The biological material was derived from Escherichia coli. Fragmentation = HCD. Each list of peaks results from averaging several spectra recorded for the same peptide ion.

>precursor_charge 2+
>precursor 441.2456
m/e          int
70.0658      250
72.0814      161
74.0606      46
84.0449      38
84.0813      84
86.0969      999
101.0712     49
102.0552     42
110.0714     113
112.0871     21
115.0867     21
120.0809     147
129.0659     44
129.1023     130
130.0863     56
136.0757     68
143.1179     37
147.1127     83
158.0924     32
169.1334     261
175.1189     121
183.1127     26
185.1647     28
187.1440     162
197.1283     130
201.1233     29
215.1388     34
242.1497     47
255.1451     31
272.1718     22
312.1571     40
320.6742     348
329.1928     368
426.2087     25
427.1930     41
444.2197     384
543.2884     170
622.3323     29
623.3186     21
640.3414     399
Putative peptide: AGLPVN[Deamidated]GPR
Estimated probability: 99%
Modifications: deamidation on N6 | Explained intensity: 77% | Backbone bonds with an ion: 7 of 8 | Protein match: 3-dehydroquinate synthase (aroB, P07639) | Stretches of unproven order: A1-G2
Annotated peaks: 70.0658 is imm P | 72.0814 is imm V | 86.0969 is imm L/I | 101.0712 is a2 | 112.0871 is imm R-NH3 | 129.0659 is b2 | 158.0924 is y1-NH3 | 169.1334 is PV-CO internal | 175.1189 is y1 | 197.1283 is PV internal | 242.1497 is b3 | 255.1451 is y2-NH3 | 272.1718 is y2 | 312.1571 is PVN[Deamidated] internal | 320.6742 is y6++ | 329.1928 is y3 | 426.2087 is y4-H2O | 427.1930 is y4-NH3 | 444.2197 is y4 | 543.2884 is y5 | 623.3186 is y6-NH3 | 640.3414 is y6